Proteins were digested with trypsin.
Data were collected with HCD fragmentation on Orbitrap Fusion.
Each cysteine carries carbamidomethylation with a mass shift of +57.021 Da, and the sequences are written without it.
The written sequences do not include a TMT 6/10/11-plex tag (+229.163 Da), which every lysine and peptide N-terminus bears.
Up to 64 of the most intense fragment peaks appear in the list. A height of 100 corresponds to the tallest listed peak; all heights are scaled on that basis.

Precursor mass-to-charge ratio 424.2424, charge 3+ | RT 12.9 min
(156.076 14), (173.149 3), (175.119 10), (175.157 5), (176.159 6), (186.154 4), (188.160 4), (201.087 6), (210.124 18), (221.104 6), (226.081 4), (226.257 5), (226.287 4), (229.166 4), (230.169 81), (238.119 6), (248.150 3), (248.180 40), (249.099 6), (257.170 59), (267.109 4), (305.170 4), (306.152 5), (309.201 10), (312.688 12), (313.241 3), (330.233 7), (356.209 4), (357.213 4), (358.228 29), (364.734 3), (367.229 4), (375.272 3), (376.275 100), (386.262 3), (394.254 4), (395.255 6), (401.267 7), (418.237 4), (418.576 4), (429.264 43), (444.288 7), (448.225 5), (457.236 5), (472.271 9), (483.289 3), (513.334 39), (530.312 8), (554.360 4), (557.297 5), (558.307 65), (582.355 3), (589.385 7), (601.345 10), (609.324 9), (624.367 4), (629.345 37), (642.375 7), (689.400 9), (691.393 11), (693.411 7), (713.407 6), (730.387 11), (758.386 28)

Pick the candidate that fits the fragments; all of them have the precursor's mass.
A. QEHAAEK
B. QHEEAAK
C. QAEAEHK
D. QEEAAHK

QAEAEHK, candidate C.

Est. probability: 0.99
Interpreted peaks:
int AE	201.087
whole tag	230.169
int EH-H2O	249.099
y2(2+)	257.170
int EH	267.109
y6(3+)	305.170
y3-H2O(2+)	312.688
a1	330.233
y4(2+)	357.213
b1	358.228
y1	376.275
a2	401.267
parent-H2O(3+)	418.237
b2	429.264
b6(2+)	448.225
y2	513.334
a3	530.312
b3	558.307
a4	601.345
y3-H2O	624.367
b4	629.345
y3	642.375
y4	713.407
a5	730.387
b5	758.386